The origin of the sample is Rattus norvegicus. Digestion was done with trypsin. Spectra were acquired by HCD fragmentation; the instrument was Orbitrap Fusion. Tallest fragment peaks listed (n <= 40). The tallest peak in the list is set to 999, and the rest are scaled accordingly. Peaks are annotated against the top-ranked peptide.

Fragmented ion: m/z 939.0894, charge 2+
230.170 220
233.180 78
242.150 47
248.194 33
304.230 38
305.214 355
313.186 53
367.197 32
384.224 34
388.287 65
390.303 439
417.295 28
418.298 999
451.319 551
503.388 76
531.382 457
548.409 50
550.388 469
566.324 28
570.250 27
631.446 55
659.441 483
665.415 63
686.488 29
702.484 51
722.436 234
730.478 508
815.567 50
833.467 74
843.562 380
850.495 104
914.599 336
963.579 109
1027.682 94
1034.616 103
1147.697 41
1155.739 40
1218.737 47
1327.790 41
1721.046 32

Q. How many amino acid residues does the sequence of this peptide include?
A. Length: 12 residues.

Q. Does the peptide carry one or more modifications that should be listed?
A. Yep: a TMTpro tag on the N-terminus and a TMTpro tag on K12.

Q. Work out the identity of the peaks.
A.
451.319	y1 +K(tmtpro)
550.388	y2 +V
665.415	y3 +D
722.436	y4 +G
850.495	y5 +Q
963.579	y6 +L
1034.616	y7 +A
1147.697	y8 +L
1218.737	y9 +A
418.298	b1 +(tmtpro)-L
531.382	b2 +I
659.441	b3 +Q
730.478	b4 +A
843.562	b5 +L
914.599	b6 +A
1027.682	b7 +L
1155.739	b8 +Q
1327.790	b10 +GD
833.467	y5-NH3
390.303	a1
503.388	a2
631.446	a3
702.484	a4
815.567	a5
242.150	IQ internal
313.186	IQA internal
384.224	QALA internal
305.214	intact tag

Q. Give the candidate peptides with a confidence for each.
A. (tmtpro)-LIQALALQGDVK(tmtpro) 99%

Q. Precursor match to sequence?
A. The calculated m/z comes out at 939.0894, for an error of 0.0 ppm.

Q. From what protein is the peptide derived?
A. Leucine-rich PPR motif-containing protein, mitochondrial (Lrpprc, Q5SGE0), residues 1144 to 1155.

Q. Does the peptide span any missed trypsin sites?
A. The peptide contains none.